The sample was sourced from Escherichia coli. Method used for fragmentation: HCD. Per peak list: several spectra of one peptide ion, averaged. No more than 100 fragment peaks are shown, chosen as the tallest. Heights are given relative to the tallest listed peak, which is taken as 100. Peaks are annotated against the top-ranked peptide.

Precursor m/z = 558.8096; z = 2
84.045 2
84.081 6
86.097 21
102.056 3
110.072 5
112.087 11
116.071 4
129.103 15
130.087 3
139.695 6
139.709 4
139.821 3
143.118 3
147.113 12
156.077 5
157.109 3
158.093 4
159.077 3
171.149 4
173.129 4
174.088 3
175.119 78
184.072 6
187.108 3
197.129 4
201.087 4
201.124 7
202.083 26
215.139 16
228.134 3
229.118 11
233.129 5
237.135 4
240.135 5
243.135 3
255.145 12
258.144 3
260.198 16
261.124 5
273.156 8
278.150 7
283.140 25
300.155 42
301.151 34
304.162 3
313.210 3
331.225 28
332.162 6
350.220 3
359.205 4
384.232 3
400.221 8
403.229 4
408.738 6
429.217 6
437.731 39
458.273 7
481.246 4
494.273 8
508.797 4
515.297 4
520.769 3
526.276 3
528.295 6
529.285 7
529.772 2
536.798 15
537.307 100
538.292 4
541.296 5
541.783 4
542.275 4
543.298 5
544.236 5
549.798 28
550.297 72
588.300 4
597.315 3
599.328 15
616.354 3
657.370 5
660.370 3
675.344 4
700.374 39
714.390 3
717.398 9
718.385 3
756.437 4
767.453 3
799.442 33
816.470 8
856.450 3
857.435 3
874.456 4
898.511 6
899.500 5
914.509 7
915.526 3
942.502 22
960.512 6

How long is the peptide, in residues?
10 amino acid residues.

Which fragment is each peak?
175.119 is y(1) +R, 304.162 is y(2) +E, 403.229 is y(3) +V, 616.354 is y(5) +GR, 717.398 is y(6) +T, 359.205 is y(6)(2+), 816.470 is y(7) +V, 408.738 is y(7)(2+), 458.273 is y(8)(2+) +V, 202.083 is b(2) +GT[Carbamyl], 301.151 is b(3) +V, 400.221 is b(4) +V, 714.390 is b(7) +TGR, 942.502 is b(9) +VE, 157.109 is y(1)-H2O, 158.093 is y(1)-NH3, 599.328 is y(5)-NH3, 700.374 is y(6)-NH3, 799.442 is y(7)-NH3, 898.511 is y(8)-NH3, 184.072 is b(2)-H2O, 283.140 is b(3)-H2O, 174.088 is a(2), 273.156 is a(3), 914.509 is a(9), 550.297 is prec-NH3(2+), 159.077 is int(TG), 173.129 is int(VT-CO), 201.124 is int(VT), 229.118 is int(VE), 240.135 is int(VTG-H2O), 258.144 is int(VTG), 84.045 is Imm-E-H2O, 102.056 is Imm-E, 112.087 is Imm-R-NH3, 899.500 is y(8)-NH3 isotope, 915.526 is a(9) isotope

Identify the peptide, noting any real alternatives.
GT[Carbamyl]VVTGRVER
How sure: confident, 99%

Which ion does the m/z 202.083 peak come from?
The peak at m/z 202.083 is the ion b(2), which here means the first 2 residues (GT), charge 1+.

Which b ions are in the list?
b2, b3, b4, b7 and b9.

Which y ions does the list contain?
y1, y2, y3, y5, y6, y7 and y8.